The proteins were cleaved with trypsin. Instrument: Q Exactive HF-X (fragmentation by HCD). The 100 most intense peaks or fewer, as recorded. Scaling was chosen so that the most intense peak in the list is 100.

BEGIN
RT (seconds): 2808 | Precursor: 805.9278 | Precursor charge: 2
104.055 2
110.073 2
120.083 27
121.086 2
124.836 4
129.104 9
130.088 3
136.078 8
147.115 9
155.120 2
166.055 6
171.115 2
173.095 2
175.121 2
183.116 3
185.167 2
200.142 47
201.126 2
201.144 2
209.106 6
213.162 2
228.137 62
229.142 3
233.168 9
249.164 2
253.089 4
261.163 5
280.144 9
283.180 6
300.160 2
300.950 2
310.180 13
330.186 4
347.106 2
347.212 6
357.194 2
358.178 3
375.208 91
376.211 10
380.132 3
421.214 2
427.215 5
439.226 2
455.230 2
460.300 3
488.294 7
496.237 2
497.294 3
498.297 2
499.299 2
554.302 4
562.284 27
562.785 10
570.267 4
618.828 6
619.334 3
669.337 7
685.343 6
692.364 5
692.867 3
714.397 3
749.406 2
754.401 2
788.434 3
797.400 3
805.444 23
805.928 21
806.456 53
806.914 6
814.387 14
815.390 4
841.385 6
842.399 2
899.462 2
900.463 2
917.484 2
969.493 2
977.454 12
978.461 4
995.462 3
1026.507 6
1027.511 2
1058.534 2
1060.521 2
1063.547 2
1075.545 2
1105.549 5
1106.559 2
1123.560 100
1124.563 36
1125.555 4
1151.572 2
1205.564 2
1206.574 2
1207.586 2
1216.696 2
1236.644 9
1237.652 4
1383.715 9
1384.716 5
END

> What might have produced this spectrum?
NIFIPGKGDVMEYK (99%)

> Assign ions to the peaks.
104.055 = imm. M; 120.083 = imm. F; 121.086 = imm. F iso1; 129.104 = y1-H2O+; 130.088 = y1-NH3+; 136.078 = imm. Y; 147.115 = y1+; 200.142 = a2+; 201.144 = a2+ iso1; 228.137 = b2+; 229.142 = b2+ iso1; 233.168 = int IF-CO; 261.163 = int IF; 283.180 = int PGK; 310.180 = y2+; 347.212 = a3+; 357.194 = b3-H2O+; 358.178 = b3-NH3+; 375.208 = b3+; 376.211 = b3+ iso1; 421.214 = y3-H2O+; 439.226 = y3+; 455.230 = int PGKGD; 460.300 = a4+; 488.294 = b4+; 554.302 = int PGKGDV; 562.284 = y10++; 562.785 = y10++ iso1; 570.267 = y4+; 618.828 = y11++; 619.334 = y11++ iso1; 669.337 = y5+; 692.364 = y12++; 692.867 = y12++ iso1; 805.928 = parent++; 841.385 = y7+; 969.493 = y8+; 1026.507 = y9+; 1027.511 = y9+ iso1; 1105.549 = y10-H2O+; 1106.559 = y10-H2O+ iso1; 1123.560 = y10+; 1124.563 = y10+ iso1; 1236.644 = y11+; 1237.652 = y11+ iso1; 1383.715 = y12+; 1384.716 = y12+ iso1

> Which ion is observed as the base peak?
The peak at m/z 1123.560 is the ion y10+, which here means the last 10 residues (PGKGDVMEYK), charge 1+.

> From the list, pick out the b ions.
b2, b3 and b4.